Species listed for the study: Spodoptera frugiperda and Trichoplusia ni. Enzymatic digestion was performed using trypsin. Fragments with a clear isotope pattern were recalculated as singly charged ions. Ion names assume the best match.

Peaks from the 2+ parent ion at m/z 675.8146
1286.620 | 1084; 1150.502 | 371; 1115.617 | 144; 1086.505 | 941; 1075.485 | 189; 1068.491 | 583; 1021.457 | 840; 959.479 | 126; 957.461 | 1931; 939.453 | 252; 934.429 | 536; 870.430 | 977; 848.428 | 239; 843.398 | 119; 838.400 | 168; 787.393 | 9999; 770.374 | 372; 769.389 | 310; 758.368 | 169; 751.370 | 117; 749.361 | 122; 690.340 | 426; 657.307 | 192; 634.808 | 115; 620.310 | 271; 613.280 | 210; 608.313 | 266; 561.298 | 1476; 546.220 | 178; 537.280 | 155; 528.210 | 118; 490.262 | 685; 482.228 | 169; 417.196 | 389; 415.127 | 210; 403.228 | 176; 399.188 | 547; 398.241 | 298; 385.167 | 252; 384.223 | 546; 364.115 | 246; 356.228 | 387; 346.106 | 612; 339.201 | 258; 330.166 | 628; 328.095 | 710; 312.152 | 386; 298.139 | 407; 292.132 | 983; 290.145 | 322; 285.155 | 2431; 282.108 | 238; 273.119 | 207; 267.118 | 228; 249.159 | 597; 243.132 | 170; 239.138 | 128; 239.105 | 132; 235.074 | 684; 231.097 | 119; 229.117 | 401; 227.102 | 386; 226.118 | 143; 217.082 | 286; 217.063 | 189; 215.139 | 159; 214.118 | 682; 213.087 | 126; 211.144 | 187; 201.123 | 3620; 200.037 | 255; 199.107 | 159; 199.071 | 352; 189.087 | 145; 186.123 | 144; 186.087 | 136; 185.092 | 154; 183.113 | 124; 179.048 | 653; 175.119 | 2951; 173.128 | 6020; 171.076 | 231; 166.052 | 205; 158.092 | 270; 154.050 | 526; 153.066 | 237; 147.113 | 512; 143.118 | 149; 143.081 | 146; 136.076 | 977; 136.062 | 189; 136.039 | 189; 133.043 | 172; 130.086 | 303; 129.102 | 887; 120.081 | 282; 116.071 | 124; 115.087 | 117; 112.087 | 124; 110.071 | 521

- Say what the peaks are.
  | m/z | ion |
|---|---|
| 175.119 | y_1 +R |
| 290.145 | y_2 +D |
| 403.228 | y_3 +L |
| 490.262 | y_4 +S |
| 561.298 | y_5 +A |
| 690.340 | y_6 +E |
| 787.393 | y_7 +P |
| 934.429 | y_8 +M[Oxidation] |
| 1021.457 | y_9 +S |
| 1150.502 | y_10 +E |
| 201.123 | b_2 +SL |
| 330.166 | b_3 +E |
| 417.196 | b_4 +S |
| 158.092 | y_1-NH3 |
| 273.119 | y_2-NH3 |
| 769.389 | y_7-H2O |
| 870.430 | y_8-CH4SO |
| 957.461 | y_9-CH4SO |
| 1086.505 | y_10-CH4SO |
| 183.113 | b_2-H2O |
| 312.152 | b_3-H2O |
| 399.188 | b_4-H2O |
| 546.220 | b_5-H2O |
| 173.128 | a_2 |
| 189.087 | internal-ES-CO |
| 199.071 | internal-ES-H2O |
| 199.107 | internal-PE-CO |
| 215.139 | internal-LE-CO |
| 217.063 | internal-SM[Oxidation]-H2O |
| 217.082 | internal-ES |
| 227.102 | internal-PE |
| 229.117 | internal-LD |
| 235.074 | internal-SM[Oxidation] |
| 243.132 | internal-LE |
| 298.139 | internal-PEA |
| 346.106 | internal-ESM[Oxidation]-H2O |
| 364.115 | internal-ESM[Oxidation] |
| 613.280 | internal-PEASLD |
| 112.087 | R-NH3 immonium |

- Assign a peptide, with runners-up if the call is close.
  SLESM[Oxidation]PEASLDR [high, 99%]

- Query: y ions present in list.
  y1, y2, y3, y4, y5, y6, y7, y8, y9 and y10.

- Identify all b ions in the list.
  b2, b3 and b4.